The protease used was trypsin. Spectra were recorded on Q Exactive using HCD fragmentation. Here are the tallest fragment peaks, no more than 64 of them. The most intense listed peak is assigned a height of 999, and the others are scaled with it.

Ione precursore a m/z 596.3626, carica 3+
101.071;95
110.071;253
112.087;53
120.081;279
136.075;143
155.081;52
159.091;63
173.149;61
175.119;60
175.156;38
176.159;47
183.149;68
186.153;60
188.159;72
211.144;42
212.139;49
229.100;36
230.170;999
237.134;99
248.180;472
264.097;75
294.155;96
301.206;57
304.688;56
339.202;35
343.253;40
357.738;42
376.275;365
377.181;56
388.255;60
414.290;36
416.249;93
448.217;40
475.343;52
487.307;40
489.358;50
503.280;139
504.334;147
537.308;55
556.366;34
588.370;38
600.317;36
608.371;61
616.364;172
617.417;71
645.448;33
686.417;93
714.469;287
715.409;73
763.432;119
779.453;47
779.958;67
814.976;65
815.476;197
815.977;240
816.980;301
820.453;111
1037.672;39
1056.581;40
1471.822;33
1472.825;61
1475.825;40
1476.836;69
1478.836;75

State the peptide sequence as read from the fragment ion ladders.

The precursor has m/z 596.3626 and charge 3+, which gives a neutral mass of 1786.066 Da.

y series, read from the C-terminus, starting from water plus a proton (19.018):
y1 376.275: +357.257 = K(+229.16)
y2 504.334: +128.059 = Q
y3 617.417: +113.083 = L/I
y4 714.469: +97.052 = P
Step from the last y ion to MH+: 1072.60 = unidentified residues

b series, reading in from the N-terminus, initial value a proton (1.007):
b1 416.249: +415.242 = W with the terminal +229.16
b2 503.280: +87.031 = S
b3 616.364: +113.084 = L/I
b4 763.432: +147.068 = F
b5 820.453: +57.021 = G

From b 820.453, y 714.469 and the neutral mass: 253.16 = perhaps P + R (order unknown)

The steps fix (tmt)-WSLFG[253.16]PLQK(tmt), where a mass stands for residues that they leave open. Mass does not tell L from I, so L stands for either.

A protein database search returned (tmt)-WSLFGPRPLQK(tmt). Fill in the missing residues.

PR accounts for the 253.16 gap (calc. 253.154).
The whole peptide comes to 1786.066 Da, against 1786.066 measured.

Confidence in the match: firm
Assigned peaks: 101.071 (Imm-Q), 112.087 (Imm-R-NH3), 120.081 (Imm-F), 159.091 (Imm-W), 230.170 (tag ion), 339.202 (internal-PLQ), 357.738 (y4²⁺), 376.275 (y1), 388.255 (a1), 416.249 (b1), 487.307 (y2-NH3), 503.280 (b2), 504.334 (y2), 537.308 (b7²⁺), 588.370 (a3), 616.364 (b3), 617.417 (y3), 686.417 (y10²⁺), 714.469 (y4), 763.432 (b4), 820.453 (b5), 1056.581 (b7-NH3)